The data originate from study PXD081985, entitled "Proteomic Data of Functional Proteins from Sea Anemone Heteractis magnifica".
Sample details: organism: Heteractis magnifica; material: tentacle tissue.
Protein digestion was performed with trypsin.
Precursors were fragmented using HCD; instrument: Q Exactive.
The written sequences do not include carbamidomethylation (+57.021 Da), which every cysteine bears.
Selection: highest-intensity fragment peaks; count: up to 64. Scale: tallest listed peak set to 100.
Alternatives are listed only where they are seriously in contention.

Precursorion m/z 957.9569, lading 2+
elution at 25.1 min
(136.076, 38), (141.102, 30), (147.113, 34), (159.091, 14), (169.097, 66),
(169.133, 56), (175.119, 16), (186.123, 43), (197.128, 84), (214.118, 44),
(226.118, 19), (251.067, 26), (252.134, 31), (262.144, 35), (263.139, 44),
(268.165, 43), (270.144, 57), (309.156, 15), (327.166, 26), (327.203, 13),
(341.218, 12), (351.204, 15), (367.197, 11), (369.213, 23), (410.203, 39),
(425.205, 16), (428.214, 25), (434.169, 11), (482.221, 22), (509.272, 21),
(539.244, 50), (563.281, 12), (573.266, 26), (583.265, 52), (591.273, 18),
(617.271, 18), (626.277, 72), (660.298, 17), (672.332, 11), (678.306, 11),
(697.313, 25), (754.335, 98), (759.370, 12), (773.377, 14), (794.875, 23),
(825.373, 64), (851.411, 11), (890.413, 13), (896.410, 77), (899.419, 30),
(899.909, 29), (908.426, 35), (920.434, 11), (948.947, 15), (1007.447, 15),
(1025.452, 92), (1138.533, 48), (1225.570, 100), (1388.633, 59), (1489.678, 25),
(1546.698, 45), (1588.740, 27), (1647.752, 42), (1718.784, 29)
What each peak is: none
First choice: no reliable match
Precursor neutral mass: 1913.899 Da